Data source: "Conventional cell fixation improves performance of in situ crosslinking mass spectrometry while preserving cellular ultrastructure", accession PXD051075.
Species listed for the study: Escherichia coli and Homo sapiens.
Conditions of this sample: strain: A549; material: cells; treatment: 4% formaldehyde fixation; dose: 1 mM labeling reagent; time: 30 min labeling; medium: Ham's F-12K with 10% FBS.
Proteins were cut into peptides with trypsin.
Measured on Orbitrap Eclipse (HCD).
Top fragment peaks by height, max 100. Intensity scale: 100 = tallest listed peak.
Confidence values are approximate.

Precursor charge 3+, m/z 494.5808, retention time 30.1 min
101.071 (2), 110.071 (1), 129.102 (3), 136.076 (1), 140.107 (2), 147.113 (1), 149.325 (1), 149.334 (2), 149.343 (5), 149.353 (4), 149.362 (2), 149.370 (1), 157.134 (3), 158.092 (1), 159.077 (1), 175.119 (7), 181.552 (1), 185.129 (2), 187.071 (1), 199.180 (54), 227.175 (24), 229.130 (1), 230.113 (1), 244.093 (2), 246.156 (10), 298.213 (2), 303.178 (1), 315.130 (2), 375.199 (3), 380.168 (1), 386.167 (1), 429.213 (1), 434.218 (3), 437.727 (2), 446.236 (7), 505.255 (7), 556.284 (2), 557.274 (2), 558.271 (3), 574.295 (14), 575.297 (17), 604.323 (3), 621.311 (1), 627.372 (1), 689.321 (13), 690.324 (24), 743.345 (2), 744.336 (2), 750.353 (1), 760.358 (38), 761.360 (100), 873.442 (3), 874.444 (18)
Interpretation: NQHLQEQVAMQR
Certainty: highly likely
PTMs: none | Precursor error: +0.1 ppm | Cleavages seen: 8 of 11 | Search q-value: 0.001 | Protein match: Kinesin-like protein KIFC3 (KIFC3, Q9BVG8) | Location: 279-290 | Neutral mass: 1480.721 Da
Peaks accounted for:
  175.119 y1 +R
  303.178 y2 +Q
  434.218 y3 +M
  505.255 y4 +A
  604.323 y5 +V
  380.168 b3 +NQH
  621.311 b5 +LQ
  750.353 b6 +E
  158.092 y1-17
  101.071 immonium Q
  110.071 immonium H
Likely interfering peptide: LLADQAEAR, charge 2, m/z 493.77; its peaks: b2 227.175, y2 246.156, b3 298.213, y3 375.199, y4 446.236, y5 574.295, y6 689.321, y7 760.358, y8 873.442